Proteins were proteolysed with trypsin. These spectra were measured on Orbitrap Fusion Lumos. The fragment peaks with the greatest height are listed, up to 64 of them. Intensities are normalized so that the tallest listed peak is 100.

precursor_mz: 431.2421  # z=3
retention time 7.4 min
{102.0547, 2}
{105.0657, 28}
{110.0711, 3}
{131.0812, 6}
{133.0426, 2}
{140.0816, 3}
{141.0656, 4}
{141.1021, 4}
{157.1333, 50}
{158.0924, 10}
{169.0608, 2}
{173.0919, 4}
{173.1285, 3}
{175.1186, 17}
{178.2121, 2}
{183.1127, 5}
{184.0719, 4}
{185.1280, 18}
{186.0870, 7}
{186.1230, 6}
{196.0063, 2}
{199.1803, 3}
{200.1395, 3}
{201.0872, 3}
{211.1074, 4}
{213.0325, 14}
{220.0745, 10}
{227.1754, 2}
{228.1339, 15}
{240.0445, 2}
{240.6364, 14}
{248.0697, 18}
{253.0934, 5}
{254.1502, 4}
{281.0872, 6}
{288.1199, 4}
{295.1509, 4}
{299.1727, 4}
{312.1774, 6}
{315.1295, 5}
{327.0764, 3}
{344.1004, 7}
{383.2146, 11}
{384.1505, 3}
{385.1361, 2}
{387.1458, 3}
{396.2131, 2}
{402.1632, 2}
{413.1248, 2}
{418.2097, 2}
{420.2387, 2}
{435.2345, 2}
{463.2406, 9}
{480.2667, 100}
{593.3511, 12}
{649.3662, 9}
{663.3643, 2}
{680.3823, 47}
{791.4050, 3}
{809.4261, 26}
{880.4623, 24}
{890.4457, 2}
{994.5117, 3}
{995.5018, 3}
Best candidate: ALLNAESLPAHR
Est. probability: 99%
Modified residues: none
Formula: C56H94N18O17
Calculated mass: 1290.7044 Da
Mass error: +0.0 ppm
Share of listed intensity explained: 70%
Residues whose order the peaks leave open: A1-L2
Peaks accounted for: 102.0547 imm E, 110.0711 imm H, 157.1333 a2, 158.0924 y1-NH3, 173.0919 internal AE-CO, 175.1186 y1, 185.1280 b2, 186.0870 internal NA, 199.1803 internal LL-CO, 200.1395 internal LN-CO, 201.0872 internal AE, 227.1754 internal LL, 228.1339 internal LN, 240.6364 y4++, 288.1199 internal AES, 295.1509 y2-NH3, 299.1727 internal LNA, 312.1774 y2, 315.1295 internal NAE, 383.2146 y3, 396.2131 y7-H2O++, 402.1632 internal NAES, 463.2406 y4-NH3, 480.2667 y4, 593.3511 y5, 680.3823 y6, 809.4261 y7, 880.4623 y8, 994.5117 y9